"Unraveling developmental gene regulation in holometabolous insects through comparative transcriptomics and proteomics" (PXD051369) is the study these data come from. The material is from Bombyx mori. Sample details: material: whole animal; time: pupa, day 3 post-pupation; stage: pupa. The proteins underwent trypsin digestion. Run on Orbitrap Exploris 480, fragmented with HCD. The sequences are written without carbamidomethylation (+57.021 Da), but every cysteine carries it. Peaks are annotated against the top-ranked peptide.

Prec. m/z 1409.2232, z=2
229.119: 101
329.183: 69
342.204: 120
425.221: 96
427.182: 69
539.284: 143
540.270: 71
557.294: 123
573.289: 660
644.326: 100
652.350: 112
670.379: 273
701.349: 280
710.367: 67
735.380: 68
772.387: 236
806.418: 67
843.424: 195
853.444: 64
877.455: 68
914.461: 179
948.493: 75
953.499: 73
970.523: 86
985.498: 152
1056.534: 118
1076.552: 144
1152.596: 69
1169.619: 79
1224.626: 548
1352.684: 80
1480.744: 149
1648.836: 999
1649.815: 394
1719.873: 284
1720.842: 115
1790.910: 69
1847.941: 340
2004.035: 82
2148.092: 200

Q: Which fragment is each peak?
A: 229.119 -> b2 | 329.183 -> int(ITN) | 342.204 -> b3 | 427.182 -> int(PAEE) | 539.284 -> b5-H2O | 540.270 -> b5-NH3 | 557.294 -> b5 | 573.289 -> y5 | 644.326 -> y6 | 670.379 -> b6 | 701.349 -> y7 | 772.387 -> y8 | 843.424 -> y9 | 853.444 -> b9-H2O | 914.461 -> y10 | 953.499 -> b10-NH3 | 970.523 -> b10 | 985.498 -> y11 | 1056.534 -> y12 | 1152.596 -> b13-NH3 | 1169.619 -> b13 | 1224.626 -> y14 | 1352.684 -> y16 | 1480.744 -> y18 | 1648.836 -> y20 | 1719.873 -> y21 | 1790.910 -> y22 | 1847.941 -> y23 | 2004.035 -> y25 | 2148.092 -> y27

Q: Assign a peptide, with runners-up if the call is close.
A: DLITNIGSGVGAAPAAGGAPAAAAAAGAPAEEK
How sure: high

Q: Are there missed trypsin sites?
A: There are none.

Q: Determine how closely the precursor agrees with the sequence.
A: By calculation the m/z is 1409.2225, which means an error of +0.5 ppm.

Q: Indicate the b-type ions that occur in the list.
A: b2, b3, b5, b6, b10 and b13.

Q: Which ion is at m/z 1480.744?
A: The signal at m/z 1480.744 corresponds to y18, namely the last 18 residues (AGGAPAAAAAAGAPAEEK), charge 1+.